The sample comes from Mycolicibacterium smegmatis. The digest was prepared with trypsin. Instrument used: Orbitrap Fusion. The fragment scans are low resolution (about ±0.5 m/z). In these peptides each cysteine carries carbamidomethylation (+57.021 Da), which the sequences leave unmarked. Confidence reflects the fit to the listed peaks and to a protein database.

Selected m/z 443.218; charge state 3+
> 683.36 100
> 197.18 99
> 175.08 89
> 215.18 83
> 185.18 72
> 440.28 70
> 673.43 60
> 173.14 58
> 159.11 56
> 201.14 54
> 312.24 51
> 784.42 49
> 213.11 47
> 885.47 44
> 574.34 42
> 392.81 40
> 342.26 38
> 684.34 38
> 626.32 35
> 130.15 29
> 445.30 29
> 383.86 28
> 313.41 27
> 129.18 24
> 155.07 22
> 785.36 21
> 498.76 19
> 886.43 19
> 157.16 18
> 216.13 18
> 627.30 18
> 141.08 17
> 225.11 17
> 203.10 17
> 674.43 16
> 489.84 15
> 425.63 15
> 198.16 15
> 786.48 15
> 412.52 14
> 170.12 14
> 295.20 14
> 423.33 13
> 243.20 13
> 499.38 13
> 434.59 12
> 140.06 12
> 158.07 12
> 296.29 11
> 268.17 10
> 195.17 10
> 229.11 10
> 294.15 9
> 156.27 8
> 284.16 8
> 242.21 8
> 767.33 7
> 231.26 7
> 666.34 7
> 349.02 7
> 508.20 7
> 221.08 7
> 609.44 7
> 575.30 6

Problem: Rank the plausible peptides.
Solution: ELAETTGWQHR, probability 0.99

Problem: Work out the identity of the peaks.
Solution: y1 = 175.08, y2 = 312.24, y3 = 440.28, y4 = 626.32, y5 = 683.36, y5(2+) = 342.26, y6 = 784.42, y6(2+) = 392.81, y7 = 885.47, b2 = 243.20, y2-NH3 = 295.20, y4-NH3 = 609.44, y5-NH3 = 666.34, y6-NH3 = 767.33, y6-H2O(2+) = 383.86, b2-H2O = 225.11, a2 = 215.18, W immonium = 159.11, y4 iso1 = 627.30, y5 iso1 = 684.34, y6 iso1 = 785.36, y7 iso1 = 886.43

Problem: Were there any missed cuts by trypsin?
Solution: It has none.

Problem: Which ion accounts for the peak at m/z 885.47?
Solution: That peak, m/z 885.47, is y7: the last 7 residues (TTGWQHR), charge 1+.